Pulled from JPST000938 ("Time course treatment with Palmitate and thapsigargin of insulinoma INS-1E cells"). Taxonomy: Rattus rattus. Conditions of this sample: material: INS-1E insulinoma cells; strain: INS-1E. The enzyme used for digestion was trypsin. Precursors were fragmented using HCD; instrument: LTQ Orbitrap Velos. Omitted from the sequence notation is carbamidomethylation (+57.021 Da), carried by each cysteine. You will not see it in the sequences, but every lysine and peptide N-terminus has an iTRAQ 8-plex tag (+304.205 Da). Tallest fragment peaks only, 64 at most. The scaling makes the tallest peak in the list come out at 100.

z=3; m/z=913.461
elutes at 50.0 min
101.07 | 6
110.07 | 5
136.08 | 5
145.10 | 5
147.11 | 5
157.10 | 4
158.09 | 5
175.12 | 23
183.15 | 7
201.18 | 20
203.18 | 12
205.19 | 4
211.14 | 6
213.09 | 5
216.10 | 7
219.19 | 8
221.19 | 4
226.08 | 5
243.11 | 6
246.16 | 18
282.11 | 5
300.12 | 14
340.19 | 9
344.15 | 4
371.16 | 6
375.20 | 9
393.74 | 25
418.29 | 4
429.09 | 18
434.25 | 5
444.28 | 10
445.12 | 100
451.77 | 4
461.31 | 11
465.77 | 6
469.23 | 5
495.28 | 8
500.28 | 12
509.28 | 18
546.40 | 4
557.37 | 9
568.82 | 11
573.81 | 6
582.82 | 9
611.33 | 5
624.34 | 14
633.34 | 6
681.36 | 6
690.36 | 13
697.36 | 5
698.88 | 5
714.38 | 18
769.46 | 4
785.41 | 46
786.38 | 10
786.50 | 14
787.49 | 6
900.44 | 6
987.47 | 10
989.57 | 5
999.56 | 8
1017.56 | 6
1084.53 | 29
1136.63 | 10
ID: RLPDGSSFTNQFPSDAPLEEAR (99%)
Formula: C112[13C]7H184N33[15N]O40; Intensity explained: 59%; Bonds covered: 15 of 21; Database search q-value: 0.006; Order not shown by the fragments: L2-D4, G5-S6, Q11-F12, P17-E19
Fragment assignments:
m/z 785.41: y7
m/z 1084.53: y10
m/z 393.74: b4++
m/z 175.12: y1
m/z 714.38: y6
m/z 509.28: b7++
m/z 246.16: y2
m/z 624.34: b9-H2O++
m/z 300.12: int(PSD)
m/z 690.36: b10++
m/z 500.28: b7-H2O++
m/z 461.31: b1
m/z 987.47: y9
m/z 582.82: b8++
m/z 557.37: b2-NH3
m/z 340.19: int(PLE)
m/z 375.20: y3
m/z 999.56: b7-H2O
m/z 183.15: int(LP-CO)
m/z 216.10: int(TN)
m/z 211.14: int(LP)
m/z 465.77: b6++
m/z 681.36: b10-H2O++
m/z 371.16: int(PSDA)
m/z 633.34: b9++
m/z 1017.56: b7
m/z 900.44: y8
m/z 243.11: int(NQ)
m/z 573.81: b8-H2O++
m/z 101.07: immonium Q
m/z 469.23: int(PLEE)
m/z 213.09: int(PD)
m/z 158.09: y1-NH3
m/z 282.11: int(PSD-H2O)
m/z 989.57: a7
m/z 697.36: y6-NH3
m/z 546.40: a2
m/z 769.46: b4-NH3
m/z 344.15: int(TNQ)